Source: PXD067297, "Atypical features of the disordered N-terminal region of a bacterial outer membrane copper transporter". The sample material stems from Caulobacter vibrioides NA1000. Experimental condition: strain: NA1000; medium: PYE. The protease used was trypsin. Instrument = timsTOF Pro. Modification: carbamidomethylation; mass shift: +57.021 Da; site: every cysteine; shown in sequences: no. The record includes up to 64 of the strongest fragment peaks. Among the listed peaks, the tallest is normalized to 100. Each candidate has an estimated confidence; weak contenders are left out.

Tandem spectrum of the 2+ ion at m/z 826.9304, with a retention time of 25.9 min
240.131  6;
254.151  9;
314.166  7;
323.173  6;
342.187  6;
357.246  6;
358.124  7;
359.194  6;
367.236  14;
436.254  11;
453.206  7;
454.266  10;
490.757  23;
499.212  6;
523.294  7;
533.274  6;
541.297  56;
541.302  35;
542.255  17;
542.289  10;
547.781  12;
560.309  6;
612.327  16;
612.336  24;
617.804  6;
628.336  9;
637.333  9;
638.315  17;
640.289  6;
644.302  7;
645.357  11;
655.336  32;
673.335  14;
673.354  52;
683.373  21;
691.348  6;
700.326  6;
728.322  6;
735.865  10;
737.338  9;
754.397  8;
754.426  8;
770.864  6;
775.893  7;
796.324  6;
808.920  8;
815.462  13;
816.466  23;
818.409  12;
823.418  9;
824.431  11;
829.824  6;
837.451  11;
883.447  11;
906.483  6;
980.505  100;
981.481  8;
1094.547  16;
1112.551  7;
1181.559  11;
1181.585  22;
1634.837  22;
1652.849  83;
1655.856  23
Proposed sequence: LASLSSNPEAAAPAEPK (prob. 0.99)
PTMs: none; Precursor mass error: +2.7 ppm; Share of listed intensity explained: 56%; Cleavages seen: 9 of 16; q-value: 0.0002; Taxon: Caulobacter vibrioides; Precursor neutral mass: 1651.846 Da; Specificity: one end was not made by the enzyme; Order not fixed by the main ion series: L1-S3, L4-S5, P13-K17
Ion assignments: {"y5": 541.297, "y6": 612.336, "y7": 683.373, "y8": 754.397, "y9": 883.447, "y10": 980.505, "y10^2+": 490.757, "y11": 1094.547, "y11^2+": 547.781, "y12": 1181.585, "y14^2+": 691.348, "b7": 673.354, "b12": 1112.551, "y5-H2O": 523.294, "b3-H2O": 254.151, "b4-H2O": 367.236, "b5-H2O": 454.266, "b7-H2O": 655.336, "a7": 645.357, "prec-NH3^2+": 818.409, "prec": 1652.849, "internal-ASLS": 359.194}